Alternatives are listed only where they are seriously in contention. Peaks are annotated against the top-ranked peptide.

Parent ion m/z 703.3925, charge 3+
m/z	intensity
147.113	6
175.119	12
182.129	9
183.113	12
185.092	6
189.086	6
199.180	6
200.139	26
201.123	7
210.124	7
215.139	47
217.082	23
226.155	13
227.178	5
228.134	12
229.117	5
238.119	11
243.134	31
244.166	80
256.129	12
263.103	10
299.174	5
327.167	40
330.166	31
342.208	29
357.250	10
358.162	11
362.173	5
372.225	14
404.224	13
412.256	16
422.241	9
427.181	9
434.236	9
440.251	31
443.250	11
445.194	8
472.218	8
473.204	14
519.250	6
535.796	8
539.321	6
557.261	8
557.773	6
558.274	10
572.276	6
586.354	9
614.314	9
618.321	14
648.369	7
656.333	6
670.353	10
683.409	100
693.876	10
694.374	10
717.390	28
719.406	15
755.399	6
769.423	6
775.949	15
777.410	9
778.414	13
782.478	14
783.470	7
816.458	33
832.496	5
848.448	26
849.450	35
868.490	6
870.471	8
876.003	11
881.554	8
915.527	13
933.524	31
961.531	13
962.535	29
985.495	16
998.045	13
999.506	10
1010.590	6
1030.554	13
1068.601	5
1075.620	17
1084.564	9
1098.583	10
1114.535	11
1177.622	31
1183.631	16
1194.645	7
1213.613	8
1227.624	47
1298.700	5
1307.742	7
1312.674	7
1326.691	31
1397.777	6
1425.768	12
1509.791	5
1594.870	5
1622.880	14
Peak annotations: 147.113: y1, 183.113: internal SL-H2O, 185.092: internal PS, 199.180: internal LI-CO, 201.123: internal SL, 215.139: a2, 226.155: y2-H2O, 227.178: internal LI, 229.117: internal VE, 238.119: internal PSA-H2O, 243.134: b2, 244.166: y2, 256.129: internal PSA, 327.167: internal PSAA, 330.166: a3, 342.208: y7++, 357.250: y3, 358.162: b3, 427.181: b4-H2O, 434.236: b8-NH3++, 440.251: internal PSAAL, 445.194: b4, 558.274: b5, 586.354: y6, 614.314: b11++, 683.409: y7, 719.406: y14++, 775.949: y15++, 782.478: y8, 832.496: y16++, 876.003: y17++, 881.554: y9, 933.524: y18++, 998.045: y19++, 999.506: b9, 1010.590: y10, 1098.583: b10, 1227.624: b11, 1298.700: a12, 1326.691: b12, 1425.768: b13
First choice: IEDSLIGRDVEVVPSAALPK
Assignment confidence: 99%
Alternatives: none close
Modified residues: none | Theoretical neutral mass: 2107.1525 Da | Explained intensity: 53% | From protein: Glucose-1-phosphate thymidylyltransferase (dTDP-glucose synthase) (dTDP-glucose pyrophosphorylase) (Sugar-nucleotidylation enzyme) (FRAAL1228, Q0RRD1)

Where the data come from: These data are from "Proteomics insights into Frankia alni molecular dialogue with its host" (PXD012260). The sample comes from Frankia alni ACN14a. The protease used was trypsin. What were the spectra measured on? Q Exactive.